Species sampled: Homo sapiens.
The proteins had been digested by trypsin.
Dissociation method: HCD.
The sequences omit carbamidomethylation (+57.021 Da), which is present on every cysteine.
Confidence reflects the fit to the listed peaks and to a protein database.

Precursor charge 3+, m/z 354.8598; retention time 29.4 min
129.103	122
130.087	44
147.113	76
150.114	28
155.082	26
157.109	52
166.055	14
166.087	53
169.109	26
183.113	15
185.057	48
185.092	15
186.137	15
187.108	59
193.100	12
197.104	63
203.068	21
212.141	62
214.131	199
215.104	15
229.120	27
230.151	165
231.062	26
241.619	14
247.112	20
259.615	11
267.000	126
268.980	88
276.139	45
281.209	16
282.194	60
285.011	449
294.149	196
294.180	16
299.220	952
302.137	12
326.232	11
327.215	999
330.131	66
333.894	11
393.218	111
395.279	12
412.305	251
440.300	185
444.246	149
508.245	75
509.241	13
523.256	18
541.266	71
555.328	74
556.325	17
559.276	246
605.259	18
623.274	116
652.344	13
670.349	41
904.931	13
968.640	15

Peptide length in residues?
9 residues in total.

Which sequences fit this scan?
RGIIDDVM[+15.9949]K (secure, 99%)

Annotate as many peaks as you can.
[(129.103, "y1-H2O"), (130.087, "y1-NH3"), (147.113, "y1"), (186.137, "a2"), (187.108, "int. DV-CO"), (197.104, "b2-NH3"), (203.068, "int. DD-CO"), (212.141, "b4-NH3(2+)"), (214.131, "b2"), (215.104, "int. DV"), (229.120, "int. ID"), (230.151, "y2-CH4SO"), (231.062, "int. DD"), (247.112, "int. VM[+15.9949]"), (276.139, "y2-H2O"), (294.149, "y2"), (299.220, "a3"), (327.215, "b3"), (330.131, "int. DDV"), (393.218, "y3"), (412.305, "a4"), (440.300, "b4"), (444.246, "y4-CH4SO"), (508.245, "y4"), (555.328, "b5"), (559.276, "y5-CH4SO"), (605.259, "y5-H2O"), (623.274, "y5"), (652.344, "b6-H2O"), (670.349, "b6")]